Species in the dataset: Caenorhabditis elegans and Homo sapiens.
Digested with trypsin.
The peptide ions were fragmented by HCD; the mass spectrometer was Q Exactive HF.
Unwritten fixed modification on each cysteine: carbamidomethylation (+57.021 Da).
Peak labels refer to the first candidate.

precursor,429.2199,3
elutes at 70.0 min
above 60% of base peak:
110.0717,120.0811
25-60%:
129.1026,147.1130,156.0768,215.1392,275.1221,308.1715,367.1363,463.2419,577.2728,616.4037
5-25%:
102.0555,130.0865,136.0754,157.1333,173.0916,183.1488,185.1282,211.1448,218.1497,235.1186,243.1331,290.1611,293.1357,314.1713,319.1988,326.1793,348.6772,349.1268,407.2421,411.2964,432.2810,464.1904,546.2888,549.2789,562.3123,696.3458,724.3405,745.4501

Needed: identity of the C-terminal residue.
The residue is histidine (H).

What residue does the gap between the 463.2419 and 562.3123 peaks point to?
The spacing of 99.0704 matches valine (V), whose residue mass is 99.0684.

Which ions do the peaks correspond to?
imm H 110.0717; imm F 120.0811; y1 156.0768; int. PL-CO 183.1488; int. PL 211.1448; int. HP 235.1186; y2 293.1357; int. GLH 308.1715; b3-H2O 349.1268; b3 367.1363; int. VGLH 407.2421; y4 463.2419; b4 464.1904; a5 549.2789; y5 562.3123; b5 577.2728; a6 696.3458; b6 724.3405

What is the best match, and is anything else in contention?
DNHPLFVGLHH (almost certain, 99%)
Probable second peptide in the scan: LEALLTAK, charge 2, m/z 429.77; its peaks: y1 147.1130; y2 218.1497; b2 243.1331; b3 314.1713; y3 319.1988; y4 432.2810; y6 616.4037; y7 745.4501